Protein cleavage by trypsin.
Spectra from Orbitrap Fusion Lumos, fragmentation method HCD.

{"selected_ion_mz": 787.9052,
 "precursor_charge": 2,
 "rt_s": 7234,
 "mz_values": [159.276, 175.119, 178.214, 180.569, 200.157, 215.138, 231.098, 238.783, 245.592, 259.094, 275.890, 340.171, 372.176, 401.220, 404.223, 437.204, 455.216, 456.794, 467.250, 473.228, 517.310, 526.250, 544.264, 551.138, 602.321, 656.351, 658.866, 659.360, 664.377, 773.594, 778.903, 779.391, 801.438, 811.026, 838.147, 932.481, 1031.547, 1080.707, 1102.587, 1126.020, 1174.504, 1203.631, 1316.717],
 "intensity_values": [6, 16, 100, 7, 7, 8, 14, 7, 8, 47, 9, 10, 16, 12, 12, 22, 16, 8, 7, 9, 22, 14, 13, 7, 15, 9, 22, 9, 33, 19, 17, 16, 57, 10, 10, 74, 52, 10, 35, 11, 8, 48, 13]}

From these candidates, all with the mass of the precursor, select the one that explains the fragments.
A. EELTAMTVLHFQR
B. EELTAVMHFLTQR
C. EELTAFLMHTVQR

B, which is EELTAVMHFLTQR.

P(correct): 0.99
Peak assignments:
175.12	y1
215.14	int LT
231.10	a2
259.09	b2
372.18	b3
401.22	y6++
404.22	y3
455.22	b4-H2O
473.23	b4
517.31	y4
526.25	b5-H2O
544.26	b5
602.32	y10++
658.87	y11++
664.38	y5
778.90	parent-H2O++
779.39	parent-NH3++
801.44	y6
932.48	y7
1031.55	y8
1102.59	y9
1203.63	y10
1316.72	y11